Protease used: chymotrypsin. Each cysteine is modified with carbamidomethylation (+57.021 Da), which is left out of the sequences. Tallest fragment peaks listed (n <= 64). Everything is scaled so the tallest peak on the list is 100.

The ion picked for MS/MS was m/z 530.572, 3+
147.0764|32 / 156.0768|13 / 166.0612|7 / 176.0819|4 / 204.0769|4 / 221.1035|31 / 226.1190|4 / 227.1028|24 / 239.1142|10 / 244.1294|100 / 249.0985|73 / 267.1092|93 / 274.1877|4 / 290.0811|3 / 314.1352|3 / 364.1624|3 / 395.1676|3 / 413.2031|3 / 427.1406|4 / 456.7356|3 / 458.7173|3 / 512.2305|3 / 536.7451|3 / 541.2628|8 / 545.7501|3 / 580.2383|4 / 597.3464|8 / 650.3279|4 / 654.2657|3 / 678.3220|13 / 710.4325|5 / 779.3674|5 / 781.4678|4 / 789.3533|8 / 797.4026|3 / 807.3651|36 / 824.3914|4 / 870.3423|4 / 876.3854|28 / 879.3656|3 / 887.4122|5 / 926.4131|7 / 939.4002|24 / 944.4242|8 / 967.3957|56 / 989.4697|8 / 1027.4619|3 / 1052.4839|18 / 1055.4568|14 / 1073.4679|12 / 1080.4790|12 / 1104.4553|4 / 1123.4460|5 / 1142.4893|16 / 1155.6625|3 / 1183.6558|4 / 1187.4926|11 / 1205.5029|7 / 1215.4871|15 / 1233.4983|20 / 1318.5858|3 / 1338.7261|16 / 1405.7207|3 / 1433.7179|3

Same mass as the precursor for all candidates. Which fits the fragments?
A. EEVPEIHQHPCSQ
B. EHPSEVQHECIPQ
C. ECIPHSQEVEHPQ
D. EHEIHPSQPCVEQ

Candidate B. Ion matches (b and y): 1 for A, 9 for B, 5 for C and 3 for D.

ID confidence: firm, 99%
Labelled peaks: 244.1294 -> y2+ | 267.1092 -> b2+ | 249.0985 -> b2-H2O+ | 807.3651 -> b7+ | 147.0764 -> y1+ | 227.1028 -> y2-NH3+ | 1233.4983 -> b10+ | 1215.4871 -> b10-H2O+ | 1055.4568 -> b9-H2O+ | 678.3220 -> internal PSEVQH | 1073.4679 -> b9+ | 239.1142 -> a2+ | 944.4242 -> b8+ | 789.3533 -> b7-H2O+ | 541.2628 -> internal PSEVQ | 1205.5029 -> a10+ | 926.4131 -> b8-H2O+ | 779.3674 -> a7+ | 580.2383 -> b5+ | 226.1190 -> y2-H2O+ | 427.1406 -> internal HEC | 364.1624 -> b3+ | 413.2031 -> internal PSEV | 314.1352 -> internal PSE | 395.1676 -> internal QHE | 290.0811 -> internal EC